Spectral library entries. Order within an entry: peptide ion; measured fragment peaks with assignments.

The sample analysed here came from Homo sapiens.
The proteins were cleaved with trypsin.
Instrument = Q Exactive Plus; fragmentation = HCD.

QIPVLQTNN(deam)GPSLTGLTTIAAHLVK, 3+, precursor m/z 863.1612
185.092 7 int PS
196.144 8
197.129 56 int PV
201.123 7 int SL
214.155 100 a(2)
215.139 7 int LT
224.140 11 b(2)-H2O
225.123 7 b(2)-NH3
242.150 41 b(2)
246.181 6 y(2)
310.213 17 int IPV
322.177 10 b(3)-NH3
355.198 5 int GPSL
359.266 7 y(3)
393.257 7
415.199 5
420.266 6 b(4)-H2O
421.246 16 b(4)-NH3
438.273 30 b(4)
477.292 8 y(9) 2+
496.247 7
496.324 15 y(4)
539.321 7 int PVLQT
551.361 6 b(5)
552.787 6
567.365 15 y(5)
612.318 6
612.866 5 y(12) 2+
631.823 9
638.401 30 y(6)
653.366 6 int PVLQTN
661.407 6 b(6)-H2O
751.485 16 y(7)
761.468 7 y(15) 2+
768.390 16
769.404 6
782.775 6 y(23) 3+
789.964 6 y(16) 2+
791.382 11
808.394 5
825.412 10
852.534 27 y(8)
904.490 12 y(18) 2+
946.519 6 y(19)-NH3 2+
953.580 48 y(9)
955.019 9 y(19) 2+
955.536 14
991.489 10
1009.493 9
1010.538 15 y(20)-NH3 2+
1048.544 5 b(10)-H2O
1051.557 19
1066.685 8
1075.596 7 y(21) 2+
1076.575 5
1123.690 34 y(11)
1164.647 5 y(23)-H2O 2+
1173.660 21 y(23) 2+
1224.736 31 y(12)
1232.627 6 b(12)-H2O
1337.825 6 y(13)
1521.907 8 y(15)
1578.924 14 y(16)
1693.941 6 y(17)
Confidence in the match: 90%
Could also be: QIPVLQTN(deam)NGPSLTGLTTIAAHLVK (10%)